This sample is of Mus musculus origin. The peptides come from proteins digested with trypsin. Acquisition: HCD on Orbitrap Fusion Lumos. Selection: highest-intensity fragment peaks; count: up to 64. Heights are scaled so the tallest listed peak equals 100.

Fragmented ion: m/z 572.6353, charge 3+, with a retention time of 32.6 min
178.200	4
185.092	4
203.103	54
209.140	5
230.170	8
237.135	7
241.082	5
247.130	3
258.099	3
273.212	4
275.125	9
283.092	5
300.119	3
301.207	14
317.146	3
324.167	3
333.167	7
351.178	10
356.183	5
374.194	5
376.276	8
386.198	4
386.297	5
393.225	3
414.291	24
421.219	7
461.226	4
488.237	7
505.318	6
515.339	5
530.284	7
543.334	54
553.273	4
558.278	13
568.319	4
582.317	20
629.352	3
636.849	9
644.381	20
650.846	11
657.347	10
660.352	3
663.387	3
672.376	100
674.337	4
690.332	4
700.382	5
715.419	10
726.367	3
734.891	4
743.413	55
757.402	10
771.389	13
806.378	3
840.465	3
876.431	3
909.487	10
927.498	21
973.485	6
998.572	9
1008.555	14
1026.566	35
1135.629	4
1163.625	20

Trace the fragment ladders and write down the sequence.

The precursor has m/z 572.6353 and charge 3+, which gives a neutral mass of 1714.884 Da.

Reading the y ions from the C-terminus, with water plus a proton (19.018) as the start:
y2 203.103: +184.085 = a mass that would fit P + S
y3 317.146: +114.043 = N
y5 553.273: +236.127 = a mass that would fit H + V
y6 690.332: +137.059 = H
y(n) 876.431: +186.099 = a mass that would fit W, or S + V
y(n) 973.485: +97.054 = P
Delta (MH+ - last y): 742.41 = a gap of unknown composition

b ladder, read from the N-terminal end, beginning with a proton (1.007):
b1 301.207: +300.200 = A with the terminal +229.16
b2 414.291: +113.084 = L/I
b3 543.334: +129.043 = E
b4 672.376: +129.042 = E
b5 743.413: +71.037 = A
b6 840.465: +97.052 = P
b7 927.498: +87.033 = S
b8 1026.566: +99.068 = V
b9 1163.625: +137.059 = H

Result: [+229.1629]-ALEEAPSVH[gap 236.127]N[gap 184.085], incomplete where a mass is shown. L = Leu or Ile.

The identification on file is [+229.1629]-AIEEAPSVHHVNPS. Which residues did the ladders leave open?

- HV: calculated 236.127, observed 236.127
- PS: calculated 184.085, observed 184.085
Peptide mass: 1714.884 Da (calculated).

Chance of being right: 99%
Peak annotations: y2-H2O = 185.092, y2 = 203.103, int(VH-CO) = 209.140, whole tag = 230.170, int(VH) = 237.135, int(HH-CO) = 247.130, a1 = 273.212, int(HH) = 275.125, y3-NH3 = 300.119, b1 = 301.207, y3 = 317.146, int(SVH) = 324.167, int(HVN) = 351.178, int(VHH) = 374.194, y7-H2O 2+ = 386.198, a2 = 386.297, b2 = 414.291, int(PSVH) = 421.219, int(SVHH) = 461.226, int(HHVN) = 488.237, a3 = 515.339, b3 = 543.334, y5 = 553.273, int(PSVHH) = 558.278, b9 2+ = 582.317, a4 = 644.381, b10 2+ = 650.846, int(PSVHHV) = 657.347, b4 = 672.376, y6 = 690.332, b11 2+ = 700.382, a5 = 715.419, b5 = 743.413, b12 2+ = 757.402, y7-H2O = 771.389, b6 = 840.465, y8 = 876.431, b7-H2O = 909.487, b7 = 927.498, y9 = 973.485, a8 = 998.572, b8-H2O = 1008.555, b8 = 1026.566, a9 = 1135.629, b9 = 1163.625